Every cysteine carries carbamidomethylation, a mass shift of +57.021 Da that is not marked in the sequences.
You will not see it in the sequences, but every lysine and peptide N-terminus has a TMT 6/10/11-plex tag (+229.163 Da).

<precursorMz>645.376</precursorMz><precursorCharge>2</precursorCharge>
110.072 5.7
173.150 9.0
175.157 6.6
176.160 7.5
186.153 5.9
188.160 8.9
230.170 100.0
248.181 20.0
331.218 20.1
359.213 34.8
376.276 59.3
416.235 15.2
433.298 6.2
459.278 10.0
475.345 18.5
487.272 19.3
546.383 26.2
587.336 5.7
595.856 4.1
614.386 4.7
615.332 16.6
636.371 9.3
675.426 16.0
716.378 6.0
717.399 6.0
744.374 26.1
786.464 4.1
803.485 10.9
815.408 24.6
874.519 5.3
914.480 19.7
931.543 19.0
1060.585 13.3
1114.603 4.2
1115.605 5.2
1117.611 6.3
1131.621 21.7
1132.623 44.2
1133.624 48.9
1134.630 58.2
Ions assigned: 230.170 (intact tag) | 331.218 (a1+) | 359.213 (b1+) | 376.276 (y1+) | 416.235 (b2+) | 459.278 (a3+) | 475.345 (y2+) | 487.272 (b3+) | 546.383 (y3+) | 587.336 (a4+) | 615.332 (b4+) | 636.371 (precursor-H2O++) | 675.426 (y4+) | 716.378 (a5+) | 744.374 (b5+) | 786.464 (y5-NH3+) | 803.485 (y5+) | 815.408 (b6+) | 874.519 (y6+) | 914.480 (b7+) | 931.543 (y7+)
Putative IDs:
- EGAQEAVK, 99%
PTMs: only the fixed ones | Molecular formula: C50[13C]8H98N12[15N]2O18 | Matched intensity: 62% | Bonds covered: 7 of 7 | Protein: Synaptotagmin binding, cytoplasmic RNA interacting protein (SYNCRIP, I3KR78) | Location: 226-233 | Measured neutral mass: 1288.737 Da

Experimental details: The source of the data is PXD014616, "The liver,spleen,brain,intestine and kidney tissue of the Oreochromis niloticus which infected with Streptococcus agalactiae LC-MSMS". organism=Oreochromis niloticus niloticus. Sample conditions: fraction: 5. The protease here was trypsin. Instrument used: Q Exactive. Fragmentation used: HCD.